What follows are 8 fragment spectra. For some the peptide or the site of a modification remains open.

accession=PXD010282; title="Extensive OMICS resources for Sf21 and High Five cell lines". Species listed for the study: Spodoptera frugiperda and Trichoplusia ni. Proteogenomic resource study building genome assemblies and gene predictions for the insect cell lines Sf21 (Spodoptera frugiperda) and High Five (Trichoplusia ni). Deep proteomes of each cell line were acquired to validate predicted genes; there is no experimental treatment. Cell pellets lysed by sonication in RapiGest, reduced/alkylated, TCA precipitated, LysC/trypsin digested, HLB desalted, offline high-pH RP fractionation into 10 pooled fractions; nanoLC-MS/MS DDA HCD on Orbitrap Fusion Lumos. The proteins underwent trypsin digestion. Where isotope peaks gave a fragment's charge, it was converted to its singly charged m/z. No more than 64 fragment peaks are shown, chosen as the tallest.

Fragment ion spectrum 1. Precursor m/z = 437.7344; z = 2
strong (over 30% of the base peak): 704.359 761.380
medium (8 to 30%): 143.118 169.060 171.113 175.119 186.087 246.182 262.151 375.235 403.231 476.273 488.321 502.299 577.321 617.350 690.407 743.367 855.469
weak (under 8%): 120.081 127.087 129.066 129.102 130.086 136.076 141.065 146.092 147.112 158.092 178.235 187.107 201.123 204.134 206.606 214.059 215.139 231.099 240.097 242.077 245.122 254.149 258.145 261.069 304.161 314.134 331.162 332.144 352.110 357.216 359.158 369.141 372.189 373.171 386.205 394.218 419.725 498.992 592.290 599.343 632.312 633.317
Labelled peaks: 175.119 y1 +R; 304.161 y2 +E; 403.231 y3 +V; 502.299 y4 +V; 704.359 y6 +SD; 761.380 y7 +G; 171.113 b2 +LG; 258.145 b3 +S; 373.171 b4 +D; 158.092 y1-NH3; 386.205 y3-NH3; 743.367 y7-H2O; 372.189 y7-H2O^2+; 143.118 a2; 359.158 internal GSDV
What it could be:
* LGSDVVER 95%
Error: -1.5 ppm
Order not shown by the fragments: none

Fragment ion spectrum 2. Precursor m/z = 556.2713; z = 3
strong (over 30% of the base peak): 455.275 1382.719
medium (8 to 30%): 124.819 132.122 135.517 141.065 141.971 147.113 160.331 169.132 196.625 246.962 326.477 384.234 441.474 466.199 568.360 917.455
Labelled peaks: none made
What it could be: not identified

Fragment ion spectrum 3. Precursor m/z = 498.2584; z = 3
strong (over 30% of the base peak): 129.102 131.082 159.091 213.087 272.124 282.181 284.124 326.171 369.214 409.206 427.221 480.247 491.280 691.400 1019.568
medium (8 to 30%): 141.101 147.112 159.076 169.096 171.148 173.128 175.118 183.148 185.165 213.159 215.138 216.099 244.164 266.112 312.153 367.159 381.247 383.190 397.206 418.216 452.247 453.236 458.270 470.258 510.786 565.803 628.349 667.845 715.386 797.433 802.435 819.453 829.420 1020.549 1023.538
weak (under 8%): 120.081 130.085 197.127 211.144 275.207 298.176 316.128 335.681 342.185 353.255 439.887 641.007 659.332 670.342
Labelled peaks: 147.112 y1 +K; 275.207 y2 +K; 491.280 y4 +SE; 691.400 y6 +SL; 819.453 y7 +Q; 1019.568 y9 +TV; 667.845 y11^2+ +WE; 159.076 b2 +SA; 129.102 y1-H2O; 130.085 y1-NH3; 565.803 y10-H2O^2+; 659.332 y11-NH3^2+; 131.082 a2; 159.091 imm W
What it could be:
* SAWETVQSLSEKK 90%
Error: -2.4 ppm
Order not shown by the fragments: S1-A2, W3-E4, T5-V6, S8-L9, S10-E11

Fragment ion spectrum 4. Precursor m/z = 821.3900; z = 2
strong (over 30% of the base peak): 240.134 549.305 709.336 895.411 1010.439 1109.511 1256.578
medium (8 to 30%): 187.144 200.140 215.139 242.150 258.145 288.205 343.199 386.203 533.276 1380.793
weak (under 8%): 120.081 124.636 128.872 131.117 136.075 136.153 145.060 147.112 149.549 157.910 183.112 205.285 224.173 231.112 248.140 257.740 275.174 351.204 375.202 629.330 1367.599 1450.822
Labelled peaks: 147.112 y1 +K; 895.411 y7; 1010.439 y8 +D; 1109.511 y9 +V; 242.150 b2 +QI; 533.276 b4 +YQ; 120.081 imm F; 136.075 imm Y
What it could be:
* QIYQVDDKENDFK 70%

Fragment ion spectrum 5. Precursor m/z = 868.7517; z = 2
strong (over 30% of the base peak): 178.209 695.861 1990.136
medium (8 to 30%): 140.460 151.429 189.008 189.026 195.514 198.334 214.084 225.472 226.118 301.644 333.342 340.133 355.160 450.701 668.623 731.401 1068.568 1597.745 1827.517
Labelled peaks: none made
What it could be: not identified

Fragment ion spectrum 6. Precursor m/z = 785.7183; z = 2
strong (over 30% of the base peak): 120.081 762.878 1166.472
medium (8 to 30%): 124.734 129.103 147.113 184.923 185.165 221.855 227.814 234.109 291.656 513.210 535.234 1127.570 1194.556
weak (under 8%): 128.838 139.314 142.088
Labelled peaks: none made
What it could be: unidentified

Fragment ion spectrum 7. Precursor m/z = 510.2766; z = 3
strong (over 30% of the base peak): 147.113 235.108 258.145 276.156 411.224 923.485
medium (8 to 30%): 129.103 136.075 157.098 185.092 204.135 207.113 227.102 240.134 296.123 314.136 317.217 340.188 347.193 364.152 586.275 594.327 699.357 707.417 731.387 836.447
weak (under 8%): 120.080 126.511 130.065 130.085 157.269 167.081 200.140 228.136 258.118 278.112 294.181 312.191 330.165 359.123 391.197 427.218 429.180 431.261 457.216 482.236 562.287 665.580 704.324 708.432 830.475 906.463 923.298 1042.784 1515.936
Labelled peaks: none made
What it could be: no reliable match

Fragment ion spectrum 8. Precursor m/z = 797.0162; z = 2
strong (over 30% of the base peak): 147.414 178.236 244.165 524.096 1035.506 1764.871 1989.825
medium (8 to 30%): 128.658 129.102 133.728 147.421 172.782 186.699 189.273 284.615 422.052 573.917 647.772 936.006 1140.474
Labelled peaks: none made
What it could be: no reliable match